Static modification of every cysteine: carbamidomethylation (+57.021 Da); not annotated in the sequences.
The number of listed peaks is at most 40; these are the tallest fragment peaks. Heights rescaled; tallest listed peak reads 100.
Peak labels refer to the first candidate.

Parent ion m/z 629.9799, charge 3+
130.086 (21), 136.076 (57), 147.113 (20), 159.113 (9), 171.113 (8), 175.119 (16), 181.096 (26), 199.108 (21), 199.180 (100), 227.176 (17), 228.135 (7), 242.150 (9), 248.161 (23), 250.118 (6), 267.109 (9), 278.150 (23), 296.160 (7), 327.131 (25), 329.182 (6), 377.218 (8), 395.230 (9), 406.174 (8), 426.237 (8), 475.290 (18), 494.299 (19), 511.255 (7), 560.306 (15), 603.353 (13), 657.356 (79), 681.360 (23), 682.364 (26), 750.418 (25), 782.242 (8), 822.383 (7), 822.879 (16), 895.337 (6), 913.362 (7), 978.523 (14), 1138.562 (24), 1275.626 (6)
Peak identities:
- y1-NH3, 130.09
- y1, 147.11
- a2, 199.18
- b2, 227.18
- internal NL, 228.14
- internal LQ, 242.15
- y2, 248.16
- internal EH, 267.11
- internal NLT, 329.18
- y4, 475.29
- y5, 603.35
- y6, 750.42
- y13-H2O++, 822.38
- y13-NH3++, 822.88
- y8, 978.52
- y9, 1138.56
- y10, 1275.63
Proposed peptide: LLQEEHCDIFQNLTK, probability 99%
Calculated monoisotopic mass: 1886.9196 Da; Precursor error: -0.9 ppm; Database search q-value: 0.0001; Protein: Phosphodiesterase (Pde4b, B1AWC9); Taxon: Mus musculus; Measured neutral mass: 1886.918 Da

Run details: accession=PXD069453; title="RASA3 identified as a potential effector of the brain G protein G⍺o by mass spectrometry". Sample source (organism): Mus musculus. Experimental condition: material: whole brain lysate immunoprecipitate; treatment: control IgG IP; extract: gel plug in-gel tryptic digest. Digestion was done with trypsin. Acquired on Q Exactive Plus.